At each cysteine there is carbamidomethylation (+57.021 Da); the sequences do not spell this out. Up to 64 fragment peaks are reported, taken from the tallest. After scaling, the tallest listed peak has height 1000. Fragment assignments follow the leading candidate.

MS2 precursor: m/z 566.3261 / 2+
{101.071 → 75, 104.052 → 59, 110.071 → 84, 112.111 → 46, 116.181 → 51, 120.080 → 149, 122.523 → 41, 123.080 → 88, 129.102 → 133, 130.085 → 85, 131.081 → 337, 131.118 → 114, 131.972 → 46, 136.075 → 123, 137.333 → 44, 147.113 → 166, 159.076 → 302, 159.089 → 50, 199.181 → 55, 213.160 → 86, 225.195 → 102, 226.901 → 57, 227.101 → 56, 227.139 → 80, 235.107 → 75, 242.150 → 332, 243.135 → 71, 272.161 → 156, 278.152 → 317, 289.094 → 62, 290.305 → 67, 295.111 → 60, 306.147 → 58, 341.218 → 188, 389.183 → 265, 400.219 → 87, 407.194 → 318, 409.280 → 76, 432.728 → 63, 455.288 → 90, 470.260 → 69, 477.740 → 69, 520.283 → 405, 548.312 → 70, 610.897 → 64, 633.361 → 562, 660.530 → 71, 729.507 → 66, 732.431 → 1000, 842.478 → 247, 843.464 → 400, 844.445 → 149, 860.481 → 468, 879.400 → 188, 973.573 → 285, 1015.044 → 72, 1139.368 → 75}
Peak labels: 147.113 (y(1) +K), 278.152 (y(2) +M), 407.194 (y(3) +E), 520.283 (y(4) +I), 633.361 (y(5) +L), 732.431 (y(6) +V), 860.481 (y(7) +Q), 973.573 (y(8) +L), 159.076 (b(2) +SA), 272.161 (b(3) +L), 400.219 (b(4) +Q), 129.102 (y(1)-H2O), 130.085 (y(1)-NH3), 389.183 (y(3)-H2O), 842.478 (y(7)-H2O), 843.464 (y(7)-NH3), 131.081 (a(2)), 213.160 (int VL), 242.150 (int LQ), 243.135 (int IE), 341.218 (int LQV), 455.288 (int VLIE), 101.071 (Imm-Q), 104.052 (Imm-M)
Best match: SALQVLIEMK
Assignment confidence: 99%
Intensity explained: 72%
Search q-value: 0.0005
Order taken from the database: S1-A2

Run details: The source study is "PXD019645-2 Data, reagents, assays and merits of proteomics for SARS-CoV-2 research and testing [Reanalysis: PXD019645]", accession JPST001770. Cleaved with trypsin. The instrument was Orbitrap Fusion Lumos.